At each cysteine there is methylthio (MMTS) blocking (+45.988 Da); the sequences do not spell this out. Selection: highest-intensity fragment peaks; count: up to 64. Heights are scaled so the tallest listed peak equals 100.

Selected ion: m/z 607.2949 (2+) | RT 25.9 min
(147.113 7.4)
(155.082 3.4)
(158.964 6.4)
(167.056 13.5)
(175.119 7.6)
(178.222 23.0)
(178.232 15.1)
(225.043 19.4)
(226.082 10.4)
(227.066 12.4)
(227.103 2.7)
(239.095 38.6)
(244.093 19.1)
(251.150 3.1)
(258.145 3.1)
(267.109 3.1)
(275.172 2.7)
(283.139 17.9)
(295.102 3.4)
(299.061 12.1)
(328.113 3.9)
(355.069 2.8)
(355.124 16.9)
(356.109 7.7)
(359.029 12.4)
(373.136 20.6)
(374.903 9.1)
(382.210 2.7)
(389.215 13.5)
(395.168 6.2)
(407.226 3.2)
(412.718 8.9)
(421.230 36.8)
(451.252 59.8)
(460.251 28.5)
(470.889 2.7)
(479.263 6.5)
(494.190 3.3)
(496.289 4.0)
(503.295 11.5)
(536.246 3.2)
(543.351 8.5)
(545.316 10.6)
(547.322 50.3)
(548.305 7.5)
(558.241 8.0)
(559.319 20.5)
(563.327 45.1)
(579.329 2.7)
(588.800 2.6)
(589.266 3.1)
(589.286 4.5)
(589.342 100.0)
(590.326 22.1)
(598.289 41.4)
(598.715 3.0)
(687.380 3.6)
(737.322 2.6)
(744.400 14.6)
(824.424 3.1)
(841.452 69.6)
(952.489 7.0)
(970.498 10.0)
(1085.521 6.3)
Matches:
* QDEPGQVANQK, high, 99%
Chemical formula: C49H80N16O20
Calculated monoisotopic mass: 1212.5735 Da
From protein: AT-rich interactive domain-containing protein 2 (Arid2, E9Q7E2)
Neutral mass: 1212.575 Da
Stretches of unproven order: none
Marked peaks:
(147.113 7.4) "y1"
(155.082 3.4) "unknown"
(158.964 6.4) "unknown"
(167.056 13.5) "unknown"
(175.119 7.6) "unknown"
(178.222 23.0) "unknown"
(178.232 15.1) "unknown"
(225.043 19.4) "unknown"
(226.082 10.4) "b2-H2O"
(227.066 12.4) "b2-NH3"
(227.103 2.7) "unknown"
(239.095 38.6) "unknown"
(244.093 19.1) "b2"
(251.150 3.1) "unknown"
(258.145 3.1) "y2-NH3"
(267.109 3.1) "unknown"
(275.172 2.7) "y2"
(283.139 17.9) "internal-PGQ"
(295.102 3.4) "unknown"
(299.061 12.1) "unknown"
(328.113 3.9) "unknown"
(355.069 2.8) "unknown"
(355.124 16.9) "b3-H2O"
(356.109 7.7) "b3-NH3"
(359.029 12.4) "unknown"
(373.136 20.6) "b3"
(374.903 9.1) "unknown"
(382.210 2.7) "internal-PGQV"
(389.215 13.5) "y3"
(395.168 6.2) "unknown"
(407.226 3.2) "unknown"
(412.718 8.9) "y8-NH3²⁺"
(421.230 36.8) "y8²⁺"
(451.252 59.8) "unknown"
(460.251 28.5) "y4"
(470.889 2.7) "unknown"
(479.263 6.5) "unknown"
(494.190 3.3) "unknown"
(496.289 4.0) "unknown"
(503.295 11.5) "unknown"
(536.246 3.2) "unknown"
(543.351 8.5) "unknown"
(545.316 10.6) "unknown"
(547.322 50.3) "unknown"
(548.305 7.5) "unknown"
(558.241 8.0) "unknown"
(559.319 20.5) "y5"
(563.327 45.1) "unknown"
(579.329 2.7) "unknown"
(588.800 2.6) "unknown"
(589.266 3.1) "unknown"
(589.286 4.5) "unknown"
(589.342 100.0) "unknown"
(590.326 22.1) "unknown"
(598.289 41.4) "parent-H2O²⁺"
(598.715 3.0) "unknown"
(687.380 3.6) "y6"
(737.322 2.6) "unknown"
(744.400 14.6) "y7"
(824.424 3.1) "y8-NH3"
(841.452 69.6) "y8"
(952.489 7.0) "y9-H2O"
(970.498 10.0) "y9"
(1085.521 6.3) "y10"

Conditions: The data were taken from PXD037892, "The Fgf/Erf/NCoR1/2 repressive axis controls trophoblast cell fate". The sample was taken from Mus musculus. Sample conditions: strain: TSGFP trophoblast stem cell line; material: trophoblast stem cells; genotype: Tbl1x-3xFlag overexpression; treatment: PD0325901; dose: 3 µM; extract: anti-FLAG co-immunoprecipitation of nuclear extract, on-bead digest; method: Orbitrap Fusion Lumos. Proteolysis: trypsin. Method used for fragmentation: HCD.